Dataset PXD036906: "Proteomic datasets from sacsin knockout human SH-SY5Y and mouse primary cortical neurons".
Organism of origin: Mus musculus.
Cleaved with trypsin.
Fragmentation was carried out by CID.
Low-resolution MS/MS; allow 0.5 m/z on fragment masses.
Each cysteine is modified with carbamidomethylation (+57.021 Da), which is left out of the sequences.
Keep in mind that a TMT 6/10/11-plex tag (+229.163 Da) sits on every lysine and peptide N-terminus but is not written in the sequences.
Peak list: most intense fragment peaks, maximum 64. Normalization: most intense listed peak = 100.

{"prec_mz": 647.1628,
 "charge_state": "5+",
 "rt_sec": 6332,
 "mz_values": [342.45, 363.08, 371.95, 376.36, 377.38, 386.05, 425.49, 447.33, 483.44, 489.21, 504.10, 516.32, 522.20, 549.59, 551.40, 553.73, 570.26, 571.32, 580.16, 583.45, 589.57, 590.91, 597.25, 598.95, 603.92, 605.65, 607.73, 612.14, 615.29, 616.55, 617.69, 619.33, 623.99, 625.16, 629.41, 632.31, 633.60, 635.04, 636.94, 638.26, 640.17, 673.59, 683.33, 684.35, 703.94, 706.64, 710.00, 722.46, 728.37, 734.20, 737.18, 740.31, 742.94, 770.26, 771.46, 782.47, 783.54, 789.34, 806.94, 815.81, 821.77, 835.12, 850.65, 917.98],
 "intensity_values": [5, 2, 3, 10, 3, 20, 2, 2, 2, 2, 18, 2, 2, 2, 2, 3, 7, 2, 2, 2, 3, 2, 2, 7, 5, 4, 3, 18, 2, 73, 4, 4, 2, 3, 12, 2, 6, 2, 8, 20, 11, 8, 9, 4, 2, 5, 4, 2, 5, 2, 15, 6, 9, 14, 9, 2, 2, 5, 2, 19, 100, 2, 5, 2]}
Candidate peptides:
1. ILNLSPFTVTDHTPMETVVDIFRK (0.98)
Theoretical neutral mass: 3230.7779 Da; Error: -0.1 ppm; Matched intensity: 36%; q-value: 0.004; Protein match: H(+)/Cl(-) exchange transporter 4 (Clcn4, Q61418); Location: 683-706; Protein's organism: Mus musculus; Order not fixed by the main ion series: I1-N3, P6-V9, T10-V18, V19-R23
Annotation: y1 (376.36), y6^2 (504.10), y15^3 (673.59), y19^3 (821.77), b3 (570.26), b4 (683.33), b5 (770.26), y1 isotope (377.38), b3 isotope (571.32), b4 isotope (684.35), b5 isotope (771.46)